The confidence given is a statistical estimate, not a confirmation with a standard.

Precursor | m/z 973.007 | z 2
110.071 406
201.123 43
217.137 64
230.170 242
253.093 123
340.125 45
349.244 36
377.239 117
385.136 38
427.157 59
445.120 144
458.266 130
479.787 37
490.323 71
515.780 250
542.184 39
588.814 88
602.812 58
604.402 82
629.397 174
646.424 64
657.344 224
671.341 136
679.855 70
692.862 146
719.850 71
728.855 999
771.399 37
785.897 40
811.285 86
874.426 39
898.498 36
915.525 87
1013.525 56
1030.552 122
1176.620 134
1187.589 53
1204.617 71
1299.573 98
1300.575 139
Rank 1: (+229.16)-FLRPGDDSSHDLMLL
Assignment confidence: near certain, 99%
Other contenders: none found
Calculated mass: 1943.9978 Da | Share of listed intensity explained: 70% | Cleavage: one end was not made by the enzyme | Order not shown by the fragments: P4-D6, L12-L15
Labelled peaks: 728.855: b11++; 110.071: H immonium; 515.780: b7++; 230.170: intact tag; 629.397: b3-NH3; 671.341: b10++; 1176.620: a9; 253.093: HD internal; 1030.552: b7; 377.239: b1; 915.525: b6; 719.850: b11-H2O++; 1204.617: b9; 490.323: b2; 646.424: b3; 427.157: DSSH internal; 602.812: b9++; 1013.525: b7-NH3; 1187.589: b9-NH3; 340.125: SHD internal; 385.136: PGDD internal; 898.498: b6-NH3; 349.244: a1

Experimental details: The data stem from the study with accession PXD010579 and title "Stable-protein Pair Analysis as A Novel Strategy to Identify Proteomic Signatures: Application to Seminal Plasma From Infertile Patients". The sample under study is from Homo sapiens. Experimental condition: material: seminal plasma. The digest was prepared with trypsin. Spectra from LTQ Orbitrap Velos, fragmentation method HCD.